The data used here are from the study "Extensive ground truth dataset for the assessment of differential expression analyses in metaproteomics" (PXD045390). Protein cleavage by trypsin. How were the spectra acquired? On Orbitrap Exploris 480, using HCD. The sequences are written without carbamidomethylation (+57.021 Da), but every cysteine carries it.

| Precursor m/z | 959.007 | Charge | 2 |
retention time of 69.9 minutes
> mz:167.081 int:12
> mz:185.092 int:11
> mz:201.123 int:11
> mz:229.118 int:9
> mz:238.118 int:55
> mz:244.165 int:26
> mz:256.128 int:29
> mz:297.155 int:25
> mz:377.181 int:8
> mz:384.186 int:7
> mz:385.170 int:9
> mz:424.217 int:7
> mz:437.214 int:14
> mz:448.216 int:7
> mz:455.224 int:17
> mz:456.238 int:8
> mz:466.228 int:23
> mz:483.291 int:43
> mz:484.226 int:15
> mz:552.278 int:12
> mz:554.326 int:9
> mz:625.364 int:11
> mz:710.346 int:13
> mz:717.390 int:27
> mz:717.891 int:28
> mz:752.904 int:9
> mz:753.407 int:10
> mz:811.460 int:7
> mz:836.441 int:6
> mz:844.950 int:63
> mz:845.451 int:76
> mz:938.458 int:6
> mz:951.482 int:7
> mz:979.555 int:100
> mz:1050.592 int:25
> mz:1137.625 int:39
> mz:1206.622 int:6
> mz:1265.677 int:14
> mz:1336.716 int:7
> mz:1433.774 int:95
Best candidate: EVPSAPAQSAPASVAAPAAPK, 99%
Mods: none
Monoisotopic mass: 1916.0003 Da
Share of listed intensity explained: 90%
Bond coverage: 13 of 20
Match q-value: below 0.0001
Taxon: Rhizobium johnstonii
Precursor neutral mass: 1915.999 Da
Labelled peaks: y(2) = 244.165, y(5) = 483.291, y(6) = 554.326, y(7) = 625.364, y(9) = 811.460, y(11) = 979.555, y(12) = 1050.592, y(13) = 1137.625, y(14) = 1265.677, y(15) = 1336.716, y(16) = 1433.774, y(16) 2+ = 717.390, y(17) 2+ = 752.904, y(19) 2+ = 844.950, b(2) = 229.118, b(10) = 938.458, y(19)-NH3 2+ = 836.441, b(5)-H2O = 466.228, a(2) = 201.123, internal PS-H2O = 167.081, internal PS = 185.092, internal PSA-H2O = 238.118, internal PSA = 256.128, internal PAQ = 297.155, internal PAQS = 384.186, internal PSAPA = 424.217, internal PAQSA = 455.224, internal PSAPAQ = 552.278, y(16) 2+ iso1 = 717.891, y(17) 2+ iso1 = 753.407, y(19) 2+ iso1 = 845.451